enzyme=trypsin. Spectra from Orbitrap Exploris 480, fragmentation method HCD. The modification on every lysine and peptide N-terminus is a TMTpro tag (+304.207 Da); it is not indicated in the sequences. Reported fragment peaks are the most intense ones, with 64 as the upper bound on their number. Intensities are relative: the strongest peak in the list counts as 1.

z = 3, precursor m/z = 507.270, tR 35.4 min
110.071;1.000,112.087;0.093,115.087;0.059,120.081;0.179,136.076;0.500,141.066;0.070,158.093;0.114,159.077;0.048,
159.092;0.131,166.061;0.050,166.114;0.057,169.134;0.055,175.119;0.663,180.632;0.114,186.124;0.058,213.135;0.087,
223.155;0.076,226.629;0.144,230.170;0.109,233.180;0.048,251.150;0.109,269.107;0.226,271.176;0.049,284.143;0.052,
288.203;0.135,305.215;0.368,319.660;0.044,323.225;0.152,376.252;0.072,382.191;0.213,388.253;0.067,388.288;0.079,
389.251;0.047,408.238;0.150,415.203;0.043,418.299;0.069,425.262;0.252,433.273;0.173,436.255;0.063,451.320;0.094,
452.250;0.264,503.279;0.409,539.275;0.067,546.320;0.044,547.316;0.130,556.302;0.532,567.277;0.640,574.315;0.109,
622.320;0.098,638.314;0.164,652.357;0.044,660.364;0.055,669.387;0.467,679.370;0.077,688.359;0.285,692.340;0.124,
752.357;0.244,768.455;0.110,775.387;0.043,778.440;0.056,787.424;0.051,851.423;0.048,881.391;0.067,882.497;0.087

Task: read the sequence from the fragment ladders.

Charge 3+ and m/z 507.270 put the neutral mass of the precursor at 1518.788 Da.

Reading from the C-terminal end, the y series starts at water plus a proton (19.018):
y1 175.119: +156.101 = R
y2 288.203: +113.084 = L/I
y3 425.262: +137.059 = H
y4 556.302: +131.040 = M
y5 669.387: +113.085 = L/I
y6 768.455: +99.068 = V
y7 882.497: +114.042 = N
Delta (MH+ - last y): 637.30 = a stretch that the mass alone does not identify

Series: b; read from: N-terminus; start: a proton (1.007):
b1 452.250: +451.243 = M(+15.99) with the terminal +304.21
b2 567.277: +115.027 = D
b3 638.314: +71.037 = A
b4 752.357: +114.043 = N
b5 851.423: +99.066 = V

The spectrum matches M[Oxidation]DANVLMHLR, whose calculated mass is 1518.797 Da. Telling L from I takes more than these masses.

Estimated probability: 99%
Peaks accounted for:
110.071: immonium H
112.087: immonium R-NH3
158.093: y1-NH3
175.119: y1
213.135: y3++
223.155: int HL-CO
251.150: int HL
269.107: int MH
271.176: y2-NH3
288.203: y2
305.215: tag ion
382.191: int LMH
408.238: y3-NH3
425.262: y3
452.250: b1
503.279: b2-CH4SO
556.302: y4
567.277: b2
574.315: b3-CH4SO
638.314: b3
652.357: y5-NH3
669.387: y5
688.359: b4-CH4SO
752.357: b4
768.455: y6
787.424: b5-CH4SO
851.423: b5
882.497: y7